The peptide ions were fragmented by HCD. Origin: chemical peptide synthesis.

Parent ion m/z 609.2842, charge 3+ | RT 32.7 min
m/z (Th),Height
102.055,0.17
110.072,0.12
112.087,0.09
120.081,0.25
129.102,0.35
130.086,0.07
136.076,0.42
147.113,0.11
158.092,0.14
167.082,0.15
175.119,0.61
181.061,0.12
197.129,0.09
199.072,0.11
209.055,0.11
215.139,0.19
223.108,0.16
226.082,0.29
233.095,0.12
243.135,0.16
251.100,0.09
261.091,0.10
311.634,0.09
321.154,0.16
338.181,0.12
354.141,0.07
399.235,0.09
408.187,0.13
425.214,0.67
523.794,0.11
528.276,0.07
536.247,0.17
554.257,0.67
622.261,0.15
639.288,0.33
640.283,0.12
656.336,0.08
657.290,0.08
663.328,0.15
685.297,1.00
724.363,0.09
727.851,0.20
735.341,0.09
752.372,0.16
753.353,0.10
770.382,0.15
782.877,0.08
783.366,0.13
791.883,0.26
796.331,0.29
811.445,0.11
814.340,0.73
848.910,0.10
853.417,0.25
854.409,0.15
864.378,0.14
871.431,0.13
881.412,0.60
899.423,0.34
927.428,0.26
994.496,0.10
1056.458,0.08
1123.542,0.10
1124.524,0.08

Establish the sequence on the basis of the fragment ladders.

The precursor, m/z 609.2842 with charge state 3+, has neutral mass 1824.831 Da.

y series, reading in from the C-terminus, initial value water plus a proton (19.018):
y1 175.119: +156.101 = R
y2 338.181: +163.062 = Y
y3 425.214: +87.033 = S
y4 554.257: +129.043 = E
y5 685.297: +131.040 = M
y6 814.340: +129.043 = E
y7 927.428: +113.088 = L/I
y8 1056.458: +129.030 = E
From the last y ion up to MH+: 769.38 = a gap, not read here

In the b series, reading runs from the N-terminus and begins at a proton (1.007):
b? 657.290: +656.283 = a gap, not read here
b? 770.382: +113.092 = L/I
b? 899.423: +129.041 = E

Sequence with mass gaps: <gap 656.283>LELEMESYR. L = Leu or Ile.

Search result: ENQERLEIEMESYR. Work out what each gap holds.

- ENQER: calculated 656.288, observed 656.283
The whole peptide comes to 1824.831 Da, against 1824.831 measured.

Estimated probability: 0.99
Peaks accounted for: a1 (102.06), immonium R-NH3 (112.09), immonium Y (136.08), y1-NH3 (158.09), y1 (175.12), LE-CO internal (215.14), b2-H2O (226.08), EM-CO internal (233.10), LE internal (243.14), EM internal (261.09), y2-NH3 (321.15), y2 (338.18), b3-H2O (354.14), ERL internal (399.24), y3-NH3 (408.19), y3 (425.21), ERLE internal (528.28), y4-H2O (536.25), y4 (554.26), b5-H2O (639.29), b5 (657.29), y10++ (663.33), y5 (685.30), y11++ (727.85), b6-H2O (752.37), b6-NH3 (753.35), b6 (770.38), y12-H2O++ (782.88), y12-NH3++ (783.37), y12++ (791.88), y6-H2O (796.33), y6 (814.34), y13++ (848.91), a7 (871.43), b7-H2O (881.41), b7 (899.42), y7 (927.43), b8-H2O (994.50), y8 (1056.46), b9-H2O (1123.54), b9-NH3 (1124.52)